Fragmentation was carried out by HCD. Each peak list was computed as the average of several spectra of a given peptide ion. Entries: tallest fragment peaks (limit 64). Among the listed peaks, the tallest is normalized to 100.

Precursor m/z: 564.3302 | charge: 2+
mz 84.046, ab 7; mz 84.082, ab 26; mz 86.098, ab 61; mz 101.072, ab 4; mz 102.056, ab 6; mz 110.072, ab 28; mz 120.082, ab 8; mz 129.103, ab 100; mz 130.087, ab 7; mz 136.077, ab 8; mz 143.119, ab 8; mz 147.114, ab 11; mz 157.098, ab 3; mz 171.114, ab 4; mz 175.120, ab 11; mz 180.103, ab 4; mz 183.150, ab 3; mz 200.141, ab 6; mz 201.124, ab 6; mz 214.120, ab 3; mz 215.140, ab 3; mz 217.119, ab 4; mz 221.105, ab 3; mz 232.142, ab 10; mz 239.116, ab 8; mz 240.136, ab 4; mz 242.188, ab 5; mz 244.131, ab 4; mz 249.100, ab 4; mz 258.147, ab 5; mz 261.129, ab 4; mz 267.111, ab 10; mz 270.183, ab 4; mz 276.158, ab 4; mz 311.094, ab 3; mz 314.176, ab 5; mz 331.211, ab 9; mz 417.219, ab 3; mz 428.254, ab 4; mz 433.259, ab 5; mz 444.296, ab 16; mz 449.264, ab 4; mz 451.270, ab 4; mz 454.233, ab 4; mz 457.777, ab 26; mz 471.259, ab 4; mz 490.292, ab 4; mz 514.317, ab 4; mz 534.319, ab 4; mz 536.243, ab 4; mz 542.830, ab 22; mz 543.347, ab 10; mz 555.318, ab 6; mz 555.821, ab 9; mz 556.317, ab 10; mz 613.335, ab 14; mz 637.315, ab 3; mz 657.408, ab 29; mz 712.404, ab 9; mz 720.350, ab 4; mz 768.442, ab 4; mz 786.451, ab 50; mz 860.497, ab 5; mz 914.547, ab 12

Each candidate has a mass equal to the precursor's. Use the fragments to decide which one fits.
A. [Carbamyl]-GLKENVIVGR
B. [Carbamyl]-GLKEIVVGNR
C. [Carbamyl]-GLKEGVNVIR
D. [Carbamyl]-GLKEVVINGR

A, that is, [Carbamyl]-GLKENVIVGR. Matched b and y ions by option: 11 for A, 8 for B, 9 for C and 9 for D.

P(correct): 99%
Peak annotations:
m/z 175.120: y1
m/z 232.142: y2
m/z 331.211: y3
m/z 444.296: y4
m/z 657.408: y6
m/z 786.451: y7
m/z 914.547: y8
m/z 457.777: y8^2
m/z 514.317: y9^2
m/z 214.120: b2
m/z 471.259: b4
m/z 768.442: y7-H2O
m/z 449.264: y8-NH3^2
m/z 454.233: b4-NH3
m/z 555.821: precursor-NH3^2
m/z 129.103: internal VG-CO
m/z 157.098: internal VG
m/z 240.136: internal KE-H2O
m/z 242.188: internal LK
m/z 258.147: internal KE
m/z 270.183: internal IVG
m/z 84.046: E-H2O immonium
m/z 84.082: K-NH3 immonium
m/z 86.098: L/I immonium
m/z 102.056: E immonium
m/z 556.317: precursor-NH3^2 13C